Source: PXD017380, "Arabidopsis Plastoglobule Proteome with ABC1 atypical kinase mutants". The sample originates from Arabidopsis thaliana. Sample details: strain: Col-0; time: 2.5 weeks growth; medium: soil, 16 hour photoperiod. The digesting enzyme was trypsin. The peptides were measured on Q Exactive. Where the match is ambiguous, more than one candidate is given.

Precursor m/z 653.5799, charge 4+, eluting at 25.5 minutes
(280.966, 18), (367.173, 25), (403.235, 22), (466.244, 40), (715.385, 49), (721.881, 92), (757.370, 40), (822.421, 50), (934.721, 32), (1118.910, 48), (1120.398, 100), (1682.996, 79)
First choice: ASHAVYQPNGGSPISSTNKPISENR
Certainty: 90%
Mods: none | Monoisotopic mass: 2610.2786 Da | Observed mass: 2610.290 Da | Residues the ladder does not order: A1-A4, Y6-Q7, P8-N9, G10-S12, P13-K19, P20-R25
Identified fragments: 367.173 b4; 466.244 b5; 715.385 y6; 721.881 y13²⁺; 757.370 b7; 822.421 y16²⁺